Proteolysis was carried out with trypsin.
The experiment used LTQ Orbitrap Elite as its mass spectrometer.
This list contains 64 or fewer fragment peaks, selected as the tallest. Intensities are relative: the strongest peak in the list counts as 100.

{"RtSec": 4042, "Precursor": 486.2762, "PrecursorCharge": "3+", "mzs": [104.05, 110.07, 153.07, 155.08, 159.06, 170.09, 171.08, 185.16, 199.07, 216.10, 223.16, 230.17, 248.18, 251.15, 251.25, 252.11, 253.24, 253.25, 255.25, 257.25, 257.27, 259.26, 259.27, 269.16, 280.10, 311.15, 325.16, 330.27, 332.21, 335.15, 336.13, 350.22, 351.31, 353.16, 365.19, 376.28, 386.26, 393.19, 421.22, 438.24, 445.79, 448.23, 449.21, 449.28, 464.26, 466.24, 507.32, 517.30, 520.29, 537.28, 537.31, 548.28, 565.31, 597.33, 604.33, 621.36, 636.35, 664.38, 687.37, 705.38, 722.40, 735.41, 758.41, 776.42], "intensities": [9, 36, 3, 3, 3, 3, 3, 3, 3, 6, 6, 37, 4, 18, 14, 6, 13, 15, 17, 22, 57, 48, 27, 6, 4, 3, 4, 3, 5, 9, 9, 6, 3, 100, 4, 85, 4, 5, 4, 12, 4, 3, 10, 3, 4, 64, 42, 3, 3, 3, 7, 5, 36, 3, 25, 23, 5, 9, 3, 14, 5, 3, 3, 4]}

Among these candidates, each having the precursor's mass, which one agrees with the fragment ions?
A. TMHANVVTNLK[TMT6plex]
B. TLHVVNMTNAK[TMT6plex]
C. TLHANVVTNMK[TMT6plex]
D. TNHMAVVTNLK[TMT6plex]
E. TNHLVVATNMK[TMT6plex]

E

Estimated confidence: near certain, 99%
Fragment ions:
104.05 immonium M
110.07 immonium H
199.07 b2-NH3
216.10 b2
223.16 internal HL-CO
230.17 tag ion
251.15 internal HL
252.11 internal NH
325.16 a3
335.15 b3-H2O
336.13 b3-NH3
350.22 internal HLV
353.16 b3
365.19 internal NHL
376.28 y1
438.24 y6-NH3²⁺
448.23 b4-H2O
449.21 b4-NH3
464.26 internal NHLV
466.24 b4
507.32 y2
537.31 a5
548.28 b5-NH3
565.31 b5
604.33 y3-NH3
621.36 y3
664.38 b6
705.38 y4-NH3
722.40 y4
735.41 b7
776.42 y5-NH3